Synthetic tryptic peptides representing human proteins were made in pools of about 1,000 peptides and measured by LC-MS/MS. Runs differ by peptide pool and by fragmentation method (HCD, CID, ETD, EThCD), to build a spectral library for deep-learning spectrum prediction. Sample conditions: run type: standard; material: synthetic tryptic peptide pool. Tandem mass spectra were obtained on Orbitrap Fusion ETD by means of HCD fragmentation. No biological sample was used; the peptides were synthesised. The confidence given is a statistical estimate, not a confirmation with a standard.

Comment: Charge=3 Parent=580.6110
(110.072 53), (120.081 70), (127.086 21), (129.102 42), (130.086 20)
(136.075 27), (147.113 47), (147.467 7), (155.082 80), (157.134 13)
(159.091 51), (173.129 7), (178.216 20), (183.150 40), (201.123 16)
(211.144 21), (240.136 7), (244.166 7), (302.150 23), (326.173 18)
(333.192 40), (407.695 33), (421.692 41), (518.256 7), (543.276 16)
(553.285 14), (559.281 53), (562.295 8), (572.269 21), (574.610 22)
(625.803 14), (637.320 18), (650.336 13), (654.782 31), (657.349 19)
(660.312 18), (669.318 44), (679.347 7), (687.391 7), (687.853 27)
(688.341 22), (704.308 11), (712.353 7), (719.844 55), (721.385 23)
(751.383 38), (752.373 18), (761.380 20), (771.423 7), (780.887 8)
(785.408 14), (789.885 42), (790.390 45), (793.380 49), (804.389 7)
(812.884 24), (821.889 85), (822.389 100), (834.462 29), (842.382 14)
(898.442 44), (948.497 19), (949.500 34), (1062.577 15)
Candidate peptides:
  PGFTSGTGHFTAM[Oxidation]VWK (confidence 99%)
Formula: C80H114N20O22S; Monoisotopic mass: 1738.8137 Da; Mass error: -1.5 ppm; Explained intensity: 74%; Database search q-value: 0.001; Neutral mass: 1738.811 Da; Termini: one end was not made by the enzyme
Fragment ions:
  110.07 imm H
  120.08 imm F
  127.09 a2
  129.10 y1-H2O
  130.09 y1-NH3
  147.11 y1
  155.08 b2
  159.09 imm W
  302.15 b3
  333.19 y2
  421.69 b9++
  518.26 y8++
  559.28 precursor-CH4SO+++
  572.27 b12-H2O++
  574.61 precursor-H2O+++
  625.80 y11++
  637.32 y12-CH4SO++
  650.34 y5
  654.78 b13++
  660.31 y12-H2O++
  669.32 y12++
  687.39 y6-CH4SO
  687.85 y13-CH4SO++
  719.84 y13++
  751.38 y6
  761.38 y14-CH4SO++
  789.89 y15-CH4SO++
  790.39 y15-CH4SO++ isotope
  793.38 y14++
  812.88 y15-H2O++
  821.89 y15++
  822.39 y15++ isotope
  834.46 y7-CH4SO
  842.38 b9
  898.44 y7